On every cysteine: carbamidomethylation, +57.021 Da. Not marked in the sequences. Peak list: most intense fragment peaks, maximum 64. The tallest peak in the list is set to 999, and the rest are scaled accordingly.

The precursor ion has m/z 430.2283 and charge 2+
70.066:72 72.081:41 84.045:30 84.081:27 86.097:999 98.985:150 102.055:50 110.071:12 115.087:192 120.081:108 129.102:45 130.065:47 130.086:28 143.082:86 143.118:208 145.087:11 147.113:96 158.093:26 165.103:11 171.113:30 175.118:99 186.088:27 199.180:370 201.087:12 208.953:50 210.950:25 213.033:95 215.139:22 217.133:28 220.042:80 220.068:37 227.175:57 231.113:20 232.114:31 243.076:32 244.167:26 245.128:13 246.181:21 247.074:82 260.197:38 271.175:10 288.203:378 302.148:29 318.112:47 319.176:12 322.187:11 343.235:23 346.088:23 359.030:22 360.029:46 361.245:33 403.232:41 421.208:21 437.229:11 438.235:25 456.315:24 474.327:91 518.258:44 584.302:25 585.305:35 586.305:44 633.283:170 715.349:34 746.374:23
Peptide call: LLDDDLR
Chance of being right: 0.50
Runners-up: LIDDDLR (0.50)
Neutral mass: 858.442 Da
Marked peaks (best match):
mz,ion
86.097,immonium L/I
158.093,y1-NH3
175.118,y1
199.180,a2
227.175,b2
271.175,y2-NH3
288.203,y2
346.088,DDD internal
403.232,y3
518.258,y4
633.283,y5
746.374,y6

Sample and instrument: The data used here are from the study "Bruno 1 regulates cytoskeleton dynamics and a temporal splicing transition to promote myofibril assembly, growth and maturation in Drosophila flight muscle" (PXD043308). Sample from Drosophila melanogaster. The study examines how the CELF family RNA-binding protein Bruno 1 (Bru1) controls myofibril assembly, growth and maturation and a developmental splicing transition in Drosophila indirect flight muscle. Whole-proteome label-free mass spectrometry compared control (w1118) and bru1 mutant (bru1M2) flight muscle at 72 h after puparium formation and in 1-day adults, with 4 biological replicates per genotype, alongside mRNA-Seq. Sample conditions: material: flight muscle. The digestion used trypsin. Instrument: Q Exactive HF, HCD.